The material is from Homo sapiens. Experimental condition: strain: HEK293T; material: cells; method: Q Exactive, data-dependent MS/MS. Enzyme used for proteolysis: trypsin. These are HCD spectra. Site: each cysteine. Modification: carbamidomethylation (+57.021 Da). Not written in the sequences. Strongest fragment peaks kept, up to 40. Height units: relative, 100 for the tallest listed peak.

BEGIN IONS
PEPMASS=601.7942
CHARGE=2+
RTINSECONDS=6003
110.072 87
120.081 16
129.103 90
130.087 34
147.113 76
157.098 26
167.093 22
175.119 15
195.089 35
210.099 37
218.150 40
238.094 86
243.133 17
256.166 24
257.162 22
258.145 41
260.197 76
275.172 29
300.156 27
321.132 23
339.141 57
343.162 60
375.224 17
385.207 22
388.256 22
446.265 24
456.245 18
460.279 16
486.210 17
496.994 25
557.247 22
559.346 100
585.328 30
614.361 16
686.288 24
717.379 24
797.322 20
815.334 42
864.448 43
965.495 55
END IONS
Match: [+43.0058]-GHTFAEELQK
Confidence in the match: 0.99
PTMs: carbamylation on the N-terminus
Monoisotopic mass: 1201.5728 Da
Protein's organism: Homo sapiens
Order not shown by the fragments: G1-H2
Ion assignments: immonium H (110.072); immonium F (120.081); y_1-H2O (129.103); y_1-NH3 (130.087); y_1 (147.113); a_2 (210.099); b_2 (238.094); int(EL) (243.133); y_2-H2O (257.162); y_2-NH3 (258.145); y_2 (275.172); b_3-H2O (321.132); b_3 (339.141); y_3 (388.256); b_4 (486.210); b_5 (557.247); b_6 (686.288); y_6 (717.379); b_7-H2O (797.322); b_7 (815.334); y_7 (864.448); y_8 (965.495)